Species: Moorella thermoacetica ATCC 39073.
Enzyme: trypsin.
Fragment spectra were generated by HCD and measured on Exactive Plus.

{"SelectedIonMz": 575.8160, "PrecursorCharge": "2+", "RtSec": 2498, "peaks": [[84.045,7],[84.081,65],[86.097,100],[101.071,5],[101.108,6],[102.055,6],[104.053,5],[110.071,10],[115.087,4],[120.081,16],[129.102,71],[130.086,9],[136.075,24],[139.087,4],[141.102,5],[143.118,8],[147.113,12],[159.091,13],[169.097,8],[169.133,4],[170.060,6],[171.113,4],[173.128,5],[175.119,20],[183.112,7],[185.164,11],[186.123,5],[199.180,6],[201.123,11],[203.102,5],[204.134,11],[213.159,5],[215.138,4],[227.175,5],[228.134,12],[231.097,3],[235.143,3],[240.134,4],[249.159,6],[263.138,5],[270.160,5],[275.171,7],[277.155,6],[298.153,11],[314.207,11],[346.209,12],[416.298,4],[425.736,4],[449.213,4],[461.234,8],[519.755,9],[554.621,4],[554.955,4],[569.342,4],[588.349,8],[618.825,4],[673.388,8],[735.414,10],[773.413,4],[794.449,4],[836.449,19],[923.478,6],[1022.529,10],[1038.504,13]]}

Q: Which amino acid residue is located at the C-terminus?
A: Lysine, written K.

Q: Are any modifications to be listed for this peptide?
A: No modification to report.

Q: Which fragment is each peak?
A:
* 84.081 = immonium K-NH3
* 86.097 = immonium L/I
* 101.108 = a1
* 129.102 = y1-H2O
* 130.086 = y1-NH3
* 136.075 = immonium Y
* 147.113 = y1
* 159.091 = immonium W
* 186.123 = y2-H2O
* 204.134 = y2
* 275.171 = y3
* 298.153 = b2-NH3
* 346.209 = y4
* 461.234 = y5
* 673.388 = y7
* 836.449 = y8
* 1022.529 = y9

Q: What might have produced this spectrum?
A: KWYVIDAAGK (prob. 99%)

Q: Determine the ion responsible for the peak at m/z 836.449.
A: At m/z 836.449 the ion is y8, which denotes the last 8 residues (YVIDAAGK), charge 1+.

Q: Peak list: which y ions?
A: y1, y2, y3, y4, y5, y7, y8 and y9.